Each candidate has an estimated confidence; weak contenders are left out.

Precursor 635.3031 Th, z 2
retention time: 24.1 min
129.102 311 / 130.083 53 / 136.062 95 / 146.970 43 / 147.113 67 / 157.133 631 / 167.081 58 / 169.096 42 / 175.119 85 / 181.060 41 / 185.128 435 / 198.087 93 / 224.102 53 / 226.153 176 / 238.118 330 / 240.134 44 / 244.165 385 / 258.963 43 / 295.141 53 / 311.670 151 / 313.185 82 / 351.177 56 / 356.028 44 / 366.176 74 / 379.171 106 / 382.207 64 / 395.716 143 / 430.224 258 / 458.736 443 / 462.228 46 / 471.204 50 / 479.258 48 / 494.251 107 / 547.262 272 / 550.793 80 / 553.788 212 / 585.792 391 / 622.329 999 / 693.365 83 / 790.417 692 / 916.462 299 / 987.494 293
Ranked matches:
1. ALAGS[Phospho]PAPSGHPK (99%)
Cleavages seen: 7 of 12 | Protein match: Opioid growth factor receptor (OGFR, Q9NZT2) | Precursor neutral mass: 1268.592 Da | Termini: one end was not made by the enzyme | Order not fixed by the main ion series: A1-L2, A3-G4, P8-H11
Peak labels: 129.102: y1-H2O | 147.113: y1 | 157.133: a2 | 169.096: PA internal | 185.128: b2 | 226.153: y2-H2O | 244.165: y2 | 311.670: y6^2 | 313.185: b4 | 379.171: PSGH internal | 382.207: b5-H3PO4 | 395.716: y8^2 | 430.224: y9-H3PO4^2 | 458.736: y10-H3PO4^2 | 479.258: b6-H3PO4 | 494.251: y11-H3PO4^2 | 547.262: PAPSGH internal | 550.793: y12-H3PO4^2 | 622.329: y6 | 693.365: y7 | 790.417: y8 | 916.462: y10-H3PO4 | 987.494: y11-H3PO4

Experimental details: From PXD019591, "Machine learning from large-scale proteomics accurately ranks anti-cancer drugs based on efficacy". The sample was taken from Homo sapiens. Sample conditions: material: cancer cell line. The enzyme used for digestion was trypsin. Instrument used: Q Exactive Plus.